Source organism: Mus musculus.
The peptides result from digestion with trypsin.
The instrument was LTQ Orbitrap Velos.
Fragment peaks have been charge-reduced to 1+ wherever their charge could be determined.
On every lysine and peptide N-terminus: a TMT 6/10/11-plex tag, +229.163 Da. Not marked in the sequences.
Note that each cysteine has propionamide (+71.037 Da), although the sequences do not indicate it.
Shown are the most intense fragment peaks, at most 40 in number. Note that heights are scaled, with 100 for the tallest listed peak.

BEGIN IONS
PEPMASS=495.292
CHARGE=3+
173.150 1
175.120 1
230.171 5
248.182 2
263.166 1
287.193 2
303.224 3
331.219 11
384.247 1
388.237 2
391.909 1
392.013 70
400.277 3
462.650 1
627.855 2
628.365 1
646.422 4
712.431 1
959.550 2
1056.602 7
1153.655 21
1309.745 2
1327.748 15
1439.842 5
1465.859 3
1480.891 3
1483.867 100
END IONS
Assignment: TPPPSQ(+0.98)GKGR
Conf.: very high
Not ruled out: -
Mods: deamidation on Q6
Molecular formula: C59[13C]8H112N16[15N]2O19
Calculated mass: 1482.8560 Da
Matched intensity: 60%
Cleavages seen: 6 of 9
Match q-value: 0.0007
Protein: Isoform 4 of Myelin basic protein (Mbp, P04370-4)
Residues: 122-131
Observed mass: 1482.854 Da
Peak identities: 175.120 is y1 | 646.422 is y4 | 388.237 is y5^2 | 959.550 is y7 | 1056.602 is y8 | 1153.655 is y9 | 331.219 is b1 | 1309.745 is b9 | 303.224 is a1 | 400.277 is a2 | 1483.867 is p | 230.171 is tag ion